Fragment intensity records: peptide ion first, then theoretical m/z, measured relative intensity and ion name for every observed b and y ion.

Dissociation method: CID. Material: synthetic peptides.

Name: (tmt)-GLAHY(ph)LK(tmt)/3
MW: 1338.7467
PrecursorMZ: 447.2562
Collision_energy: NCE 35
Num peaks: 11
287.192 10 b1
304.690 799 b4++
376.276 470 y1
400.276 140 b2
426.204 999 b5++
435.228 250 y4++
471.313 869 b3
482.746 170 b6++
489.360 729 y2
608.372 170 b4
732.389 430 y3

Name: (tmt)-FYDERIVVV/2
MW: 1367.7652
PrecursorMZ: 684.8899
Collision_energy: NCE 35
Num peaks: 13
377.239 50 b1
470.740 130 b5++
527.282 60 b6++
540.302 40 b2
576.816 150 b7++
585.408 100 y5
626.350 180 b8++
655.329 999 b3
714.451 909 y6
784.371 60 b4
829.478 20 y7
992.541 50 y8
1152.625 10 b7

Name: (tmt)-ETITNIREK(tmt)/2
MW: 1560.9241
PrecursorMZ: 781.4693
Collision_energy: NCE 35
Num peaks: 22
359.213 190 b1
376.276 390 y1
387.755 10 y4++
460.260 160 b2
495.301 20 y6++
505.318 180 y2
529.314 140 b7++
551.843 40 y7++
573.345 170 b3
593.835 170 b8++
602.367 999 y8++
661.419 170 y3
674.392 170 b4
774.503 130 y4
788.435 140 b5
888.546 130 y5
901.519 150 b6
989.594 340 y6
1057.620 130 b7
1102.678 150 y7
1186.663 340 b8
1203.726 370 y8